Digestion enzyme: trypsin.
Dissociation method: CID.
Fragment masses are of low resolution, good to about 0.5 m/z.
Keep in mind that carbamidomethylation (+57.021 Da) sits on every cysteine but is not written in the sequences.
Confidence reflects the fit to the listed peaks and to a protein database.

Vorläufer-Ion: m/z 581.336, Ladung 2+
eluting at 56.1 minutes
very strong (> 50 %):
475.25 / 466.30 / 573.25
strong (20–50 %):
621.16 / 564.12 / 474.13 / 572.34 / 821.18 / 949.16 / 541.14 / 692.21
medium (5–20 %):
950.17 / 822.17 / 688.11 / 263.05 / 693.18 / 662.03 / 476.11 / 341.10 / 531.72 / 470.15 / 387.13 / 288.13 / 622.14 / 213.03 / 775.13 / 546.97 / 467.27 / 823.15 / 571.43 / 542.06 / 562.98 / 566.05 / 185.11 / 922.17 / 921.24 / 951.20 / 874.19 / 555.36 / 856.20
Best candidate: VLQEAFSVLR
Assignment confidence: confident, 99%
Alternatives: nothing close
Mods: none | Cleavages seen: 8 of 9 | Measured neutral mass: 1160.657 Da | Residues the ladder does not order: L9-R10
Fragment annotation: 185.11 is a2, 213.03 is b2, 288.13 is y2, 341.10 is b3, 387.13 is y3, 466.30 is y8-H2O(2+), 470.15 is b4, 474.13 is y4, 475.25 is y8(2+), 531.72 is y9(2+), 541.14 is b5, 542.06 is b5 M+1, 572.34 is precursor-H2O(2+), 573.25 is precursor-NH3(2+), 621.16 is y5, 622.14 is y5 M+1, 688.11 is b6, 692.21 is y6, 775.13 is b7, 821.18 is y7, 822.17 is y7 M+1, 856.20 is b8-H2O, 874.19 is b8